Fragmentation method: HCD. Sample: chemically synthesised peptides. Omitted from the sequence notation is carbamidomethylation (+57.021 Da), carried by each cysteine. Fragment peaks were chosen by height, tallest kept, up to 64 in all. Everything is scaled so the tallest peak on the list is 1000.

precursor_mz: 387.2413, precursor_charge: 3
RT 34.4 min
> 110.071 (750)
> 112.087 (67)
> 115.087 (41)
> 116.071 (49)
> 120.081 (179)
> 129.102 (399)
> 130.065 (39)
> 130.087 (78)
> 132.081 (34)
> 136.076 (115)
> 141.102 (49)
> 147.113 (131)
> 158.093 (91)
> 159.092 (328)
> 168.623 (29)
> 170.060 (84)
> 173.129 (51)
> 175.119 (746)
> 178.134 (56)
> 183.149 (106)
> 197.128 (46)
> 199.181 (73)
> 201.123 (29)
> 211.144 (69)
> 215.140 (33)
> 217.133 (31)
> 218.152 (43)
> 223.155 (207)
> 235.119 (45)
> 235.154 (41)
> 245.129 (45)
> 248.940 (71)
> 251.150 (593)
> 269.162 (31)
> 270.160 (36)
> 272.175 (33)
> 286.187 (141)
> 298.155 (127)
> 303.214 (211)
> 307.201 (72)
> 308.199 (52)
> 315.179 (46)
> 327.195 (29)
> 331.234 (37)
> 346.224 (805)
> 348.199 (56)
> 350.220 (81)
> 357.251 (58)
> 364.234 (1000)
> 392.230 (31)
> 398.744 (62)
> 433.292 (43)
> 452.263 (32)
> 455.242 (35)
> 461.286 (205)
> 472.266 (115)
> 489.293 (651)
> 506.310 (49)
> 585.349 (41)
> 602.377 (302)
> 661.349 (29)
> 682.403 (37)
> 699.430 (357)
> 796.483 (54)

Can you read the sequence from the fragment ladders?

The precursor has m/z 387.2413 and charge 3+, which gives a neutral mass of 1158.702 Da.

In the y series, reading runs from the C-terminus and begins at water plus a proton (19.018):
y1 175.119: +156.101 = R
y2 303.214: +128.095 = K
y3 489.293: +186.079 = W
y4 602.377: +113.084 = L/I
y5 699.430: +97.053 = P
y6 796.483: +97.053 = P
From the last y ion to the intact peptide (MH+): 363.23 = residues not identified by this step

b series, N-terminal end first, starting from the mass of a proton (1.007):
b2 251.150: +250.143 = a gap that fits H + L/I (order open)
b3 364.234: +113.084 = L/I
b4 461.286: +97.052 = P

Reading, N- to C-terminus: [gap 250.143]LPPLWKR (unresolved stretches are given as masses). Leu and Ile weigh the same, so both are written L.

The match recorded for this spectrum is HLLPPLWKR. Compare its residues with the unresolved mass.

250.143 Da is HL, whose residues add up to 250.143.
Total: 1158.703 Da calculated, 1158.702 Da from the precursor.

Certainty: secure, 99%
Marked peaks:
  175.119 y1 +R
  303.214 y2 +K
  489.293 y3 +W
  602.377 y4 +L
  699.430 y5 +P
  350.220 y5^2+
  796.483 y6 +P
  398.744 y6^2+
  251.150 b2 +HL
  364.234 b3 +L
  461.286 b4 +P
  158.093 y1-17
  286.187 y2-17
  472.266 y3-17
  585.349 y4-17
  682.403 y5-17
  346.224 b3-18
  223.155 a2
  433.292 a4
  183.149 int(LP-28)
  211.144 int(LP)
  308.199 int(LPP)
  315.179 int(WK)
  110.071 imm H
  112.087 imm R-17
  159.092 imm W